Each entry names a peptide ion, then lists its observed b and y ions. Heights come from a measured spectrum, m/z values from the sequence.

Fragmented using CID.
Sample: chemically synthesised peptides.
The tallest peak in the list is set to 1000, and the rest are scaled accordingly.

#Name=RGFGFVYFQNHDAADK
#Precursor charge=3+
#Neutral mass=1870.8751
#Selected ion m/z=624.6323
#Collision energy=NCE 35
|m/z|RelativeIntensity|annotation|
|-----|-----|-----|
|181.103|3|b3++|
|214.130|3|b2|
|260.124|45|y5++|
|262.140|57|y2|
|283.148|34|b5++|
|328.654|35|y6++|
|332.682|11|b6++|
|333.177|52|y3|
|361.198|18|b3|
|385.675|49|y7++|
|404.214|122|y4|
|414.214|48|b7++|
|418.220|41|b4|
|449.704|56|y8++|
|519.241|254|y5|
|523.239|167|y9++|
|551.777|87|b9++|
|565.288|200|b5|
|608.799|310|b10++|
|654.304|50|y11++|
|656.300|161|y6|
|664.357|456|b6|
|677.328|164|b11++|
|727.839|94|y12++|
|734.841|297|b12++|
|756.349|126|y13++|
|770.343|520|y7|
|770.360|520|b13++|
|805.879|220|b14++|
|827.420|434|b7|
|829.884|85|y14++|
|858.394|86|y15++|
|863.392|1000|b15++|
|898.401|104|y8|
|974.488|115|b8|
|1045.470|97|y9|
|1102.547|134|b9|
|1208.533|27|y10|
|1216.590|41|b10|
|1353.649|1|b11|

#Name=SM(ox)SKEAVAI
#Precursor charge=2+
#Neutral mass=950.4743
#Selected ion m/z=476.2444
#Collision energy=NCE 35
|m/z|RelativeIntensity|annotation|
|-----|-----|-----|
|203.139|442|y2|
|235.075|92|b2|
|302.207|28|y3|
|322.107|16|b3|
|325.644|14|b6++|
|359.211|4|y7++|
|373.245|4|y4|
|375.179|89|b7++|
|410.697|915|b8++|
|432.728|8|y8++|
|450.202|25|b4|
|502.287|10|y5|
|579.244|24|b5|
|630.382|27|y6|
|650.281|73|b6|
|717.414|294|y7|
|749.350|1000|b7|
|820.387|629|b8|

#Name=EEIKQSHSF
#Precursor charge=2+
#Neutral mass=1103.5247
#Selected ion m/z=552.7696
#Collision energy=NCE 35
|m/z|RelativeIntensity|annotation|
|-----|-----|-----|
|166.086|46|y1|
|239.108|1|y4++|
|253.118|345|y2|
|259.092|199|b2|
|303.138|1|y5++|
|358.185|38|b6++|
|367.185|98|y6++|
|372.177|125|b3|
|390.177|142|y3|
|423.727|669|y7++|
|426.714|254|b7++|
|470.230|1000|b8++|
|477.209|181|y4|
|488.248|88|y8++|
|500.271|33|b4|
|605.268|242|y5|
|628.330|52|b5|
|715.362|110|b6|
|733.363|404|y6|
|846.447|307|y7|
|852.421|261|b7|
|939.453|15|b8|
|975.489|3|y8|

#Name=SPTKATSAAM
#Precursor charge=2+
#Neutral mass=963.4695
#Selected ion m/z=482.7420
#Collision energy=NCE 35
|m/z|RelativeIntensity|annotation|
|-----|-----|-----|
|150.058|302|y1|
|185.092|128|b2|
|221.095|299|y2|
|243.140|8|b5++|
|286.140|21|b3|
|292.133|33|y3|
|337.179|7|b7++|
|340.176|7|y7++|
|372.698|102|b8++|
|379.165|156|y4|
|390.700|109|y8++|
|408.217|533|b9++|
|414.235|114|b4|
|439.226|168|y9++|
|480.212|1|y5|
|485.272|3|b5|
|551.249|44|y6|
|586.320|283|b6|
|673.352|71|b7|
|679.344|71|y7|
|744.389|459|b8|
|780.392|156|y8|
|815.426|1000|b9|
|877.445|10|y9|

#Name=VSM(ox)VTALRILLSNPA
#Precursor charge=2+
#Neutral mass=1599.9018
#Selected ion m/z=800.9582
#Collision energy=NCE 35
|m/z|RelativeIntensity|annotation|
|-----|-----|-----|
|301.151|93|y3|
|334.143|22|b3|
|388.183|164|y4|
|433.212|13|b4|
|442.272|101|y8++|
|494.286|31|b9++|
|501.267|376|y5|
|534.259|42|b5|
|534.332|42|y10++|
|550.828|42|b10++|
|605.296|39|b6|
|607.370|151|b11++|
|614.351|131|y6|
|634.390|54|y12++|
|707.908|330|y13++|
|718.380|63|b7|
|727.435|143|y7|
|751.424|67|y14++|
|756.434|697|b14++|
|874.482|106|b8|
|883.536|69|y8|
|987.566|148|b9|
|996.620|51|y9|
|1067.657|45|y10|
|1100.650|1000|b10|
|1168.705|35|y11|
|1213.734|703|b11|
|1267.773|12|y12|
|1300.766|312|b12|
|1414.809|416|y13|

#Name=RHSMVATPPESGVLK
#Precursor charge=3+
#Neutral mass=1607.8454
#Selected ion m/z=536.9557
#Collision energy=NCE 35
|m/z|RelativeIntensity|annotation|
|-----|-----|-----|
|180.136|9|y3++|
|191.103|2|b3++|
|208.647|2|y4++|
|252.163|11|y5++|
|256.624|16|b4++|
|260.197|16|y2|
|294.167|16|b2|
|306.158|98|b5++|
|341.676|221|b6++|
|359.265|8|y3|
|365.211|12|y7++|
|381.199|21|b3|
|392.200|413|b7++|
|413.737|1000|y8++|
|416.287|15|y4|
|440.727|34|b8++|
|464.261|138|y9++|
|489.253|24|b9++|
|503.319|38|y5|
|512.240|103|b4|
|549.314|16|y11++|
|553.774|16|b10++|
|597.290|8|b11++|
|611.308|132|b5|
|625.801|10|b12++|
|632.361|19|y6|
|658.350|36|y13++|
|675.335|41|b13++|
|682.345|165|b6|
|729.414|311|y7|
|731.877|68|b14++|
|783.393|416|b7|
|826.467|551|y8|
|880.446|1|b8|
|927.515|67|y9|
|977.499|1|b9|
|998.552|20|y10|
|1097.620|5|y11|

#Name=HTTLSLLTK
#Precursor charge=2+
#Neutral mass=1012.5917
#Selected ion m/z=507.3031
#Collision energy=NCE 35
|m/z|RelativeIntensity|annotation|
|-----|-----|-----|
|147.113|19|y1|
|227.126|2|b4++|
|239.114|388|b2|
|248.160|142|y2|
|327.184|5|b6++|
|340.162|12|b3|
|361.245|61|y3|
|383.727|14|b7++|
|434.250|56|b8++|
|438.774|1|y8++|
|453.246|22|b4|
|474.329|36|y4|
|540.278|20|b5|
|561.361|57|y5|
|653.362|91|b6|
|674.445|112|y6|
|766.446|167|b7|
|775.492|1000|y7|
|867.493|103|b8|
|876.540|697|y8|

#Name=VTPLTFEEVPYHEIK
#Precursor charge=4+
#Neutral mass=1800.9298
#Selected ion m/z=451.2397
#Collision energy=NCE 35
|m/z|RelativeIntensity|annotation|
|-----|-----|-----|
|147.113|13|y1|
|176.104|7|y4+++|
|195.123|10|y3++|
|201.123|464|b2|
|230.459|10|y5+++|
|260.197|232|y2|
|262.810|50|y6+++|
|263.653|27|y4++|
|298.176|190|b3|
|345.184|44|y5++|
|381.861|57|y9+++|
|389.239|24|y3|
|393.711|967|y6++|
|411.260|32|b4|
|430.884|5|y10+++|
|443.245|763|y7++|
|464.566|12|y11+++|
|502.261|2|y12+++|
|507.766|1000|y8++|
|512.308|23|b5|
|526.298|80|y4|
|534.612|61|y13+++|
|568.294|16|y14+++|
|572.288|948|y9++|
|645.822|38|y10++|
|659.376|13|b6|
|689.362|54|y5|
|786.414|276|y6|
|788.419|17|b7|
|801.414|34|y13++|
|851.938|5|y14++|
|885.483|8|y7|
|917.461|2|b8|
|1143.568|1|y9|

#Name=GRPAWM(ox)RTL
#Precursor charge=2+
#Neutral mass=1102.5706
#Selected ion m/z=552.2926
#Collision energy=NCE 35
|m/z|RelativeIntensity|annotation|
|-----|-----|-----|
|214.130|574|b2|
|233.150|38|y2|
|311.183|3|b3|
|358.171|27|b6++|
|382.220|62|b4|
|389.251|68|y3|
|397.205|7|y6++|
|436.221|447|b7++|
|445.731|593|y7++|
|486.745|572|b8++|
|523.782|78|y8++|
|536.286|57|y4|
|568.299|91|b5|
|715.334|82|b6|
|722.365|64|y5|
|793.403|30|y6|
|871.436|7|b7|
|890.455|1000|y7|
|972.483|18|b8|

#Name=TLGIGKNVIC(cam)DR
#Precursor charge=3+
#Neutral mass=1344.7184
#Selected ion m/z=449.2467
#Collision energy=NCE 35
|m/z|RelativeIntensity|annotation|
|-----|-----|-----|
|145.577|1|y2++|
|175.119|10|y1|
|215.139|87|b2|
|225.592|1|y3++|
|272.160|10|b3|
|282.134|9|y4++|
|290.146|3|y2|
|331.668|2|y5++|
|342.706|1|b7++|
|385.245|23|b4|
|392.240|35|b8++|
|450.177|1|y3|
|481.248|104|y8++|
|528.797|3|b10++|
|537.790|16|y9++|
|563.261|31|y4|
|566.301|1000|y10++|
|570.361|6|b6|
|586.311|3|b11++|
|622.843|10|y11++|
|662.329|1|y5|
|684.404|4|b7|
|776.372|2|y6|
|783.472|20|b8|
|896.556|1|b9|
|961.488|1|y8|

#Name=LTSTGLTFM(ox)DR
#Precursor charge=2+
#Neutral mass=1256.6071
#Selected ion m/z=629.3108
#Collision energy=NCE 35
|m/z|RelativeIntensity|annotation|
|-----|-----|-----|
|175.119|1|y1|
|215.139|118|b2|
|290.146|60|y2|
|302.171|6|b3|
|343.152|6|y5++|
|399.694|13|y6++|
|403.219|42|b4|
|428.205|17|y7++|
|437.181|172|y3|
|460.240|65|b5|
|478.729|35|y8++|
|573.324|332|b6|
|584.250|498|y4|
|674.372|72|b7|
|685.297|1000|y5|
|798.381|299|y6|
|821.440|33|b8|
|855.403|585|y7|
|956.451|215|y8|
|968.476|28|b9|
|1043.483|544|y9|
|1083.503|42|b10|
|1144.530|25|y10|